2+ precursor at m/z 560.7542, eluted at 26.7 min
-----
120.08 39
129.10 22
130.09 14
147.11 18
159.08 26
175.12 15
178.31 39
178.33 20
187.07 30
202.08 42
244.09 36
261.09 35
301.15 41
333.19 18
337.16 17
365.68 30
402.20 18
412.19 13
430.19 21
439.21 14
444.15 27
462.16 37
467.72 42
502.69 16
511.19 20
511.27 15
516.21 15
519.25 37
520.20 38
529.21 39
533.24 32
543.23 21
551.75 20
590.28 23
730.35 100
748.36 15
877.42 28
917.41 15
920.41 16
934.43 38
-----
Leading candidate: DAGFGT[Dehydrated]AGETGR
How sure: 90%
Alternative assignments: -
Calculated monoisotopic mass: 1119.4945 Da; Explained intensity: 48%; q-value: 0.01; Neutral mass: 1119.494 Da
Explained peaks: y1 175.12; y3 333.19; y5 519.25; y6 590.28; y7(2+) 337.16; y8 730.35; y8(2+) 365.68; y9 877.42; y9(2+) 439.21; y10 934.43; y10(2+) 467.72; b2 187.07; b3 244.09; y10-NH3 917.41; a2 159.08; prec-H2O(2+) 551.75; Imm-F 120.08

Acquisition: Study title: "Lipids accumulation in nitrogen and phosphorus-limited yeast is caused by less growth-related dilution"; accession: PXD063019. Species listed for the study: Yarrowia lipolytica and Rhodotorula toruloides. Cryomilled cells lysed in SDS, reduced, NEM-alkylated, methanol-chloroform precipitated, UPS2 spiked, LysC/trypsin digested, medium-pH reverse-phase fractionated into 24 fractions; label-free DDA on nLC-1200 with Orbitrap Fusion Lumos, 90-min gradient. The peptides result from digestion with trypsin. Ions fragmented via HCD.